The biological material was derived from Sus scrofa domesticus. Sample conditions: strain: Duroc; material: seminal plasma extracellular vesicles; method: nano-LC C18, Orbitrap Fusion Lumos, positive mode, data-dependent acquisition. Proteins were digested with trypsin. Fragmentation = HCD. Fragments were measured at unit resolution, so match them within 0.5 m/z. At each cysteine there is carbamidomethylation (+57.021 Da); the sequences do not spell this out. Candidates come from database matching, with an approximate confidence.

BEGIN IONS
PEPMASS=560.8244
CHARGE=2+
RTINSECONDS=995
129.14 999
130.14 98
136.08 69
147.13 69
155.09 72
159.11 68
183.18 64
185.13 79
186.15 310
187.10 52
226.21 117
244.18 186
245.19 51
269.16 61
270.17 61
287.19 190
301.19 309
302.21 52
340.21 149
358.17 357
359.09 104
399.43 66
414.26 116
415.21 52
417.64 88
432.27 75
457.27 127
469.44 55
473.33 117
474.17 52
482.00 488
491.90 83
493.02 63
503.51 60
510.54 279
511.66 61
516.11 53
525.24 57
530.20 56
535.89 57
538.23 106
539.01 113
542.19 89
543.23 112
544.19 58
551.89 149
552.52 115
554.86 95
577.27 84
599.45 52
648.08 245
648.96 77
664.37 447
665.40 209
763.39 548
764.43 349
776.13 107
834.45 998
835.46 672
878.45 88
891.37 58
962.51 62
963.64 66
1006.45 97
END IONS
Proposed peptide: TGKAVSYLGPK (99%)
Modifications: none
Calculated monoisotopic mass: 1119.6288 Da
Share of listed intensity explained: 69%
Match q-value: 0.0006
Labelled peaks:
147.13 y1
244.18 y2
301.19 y3
414.26 y4
577.27 y5
664.37 y6
763.39 y7
834.45 y8
417.64 y8++
962.51 y9
482.00 y9++
510.54 y10++
159.11 b2
287.19 b3
358.17 b4
457.27 b5
129.14 y1-H2O
226.21 y2-H2O
269.16 b3-H2O
340.21 b4-H2O
551.89 precursor-H2O++
136.08 imm Y
359.09 b4 isotope
665.40 y6 isotope
764.43 y7 isotope
835.46 y8 isotope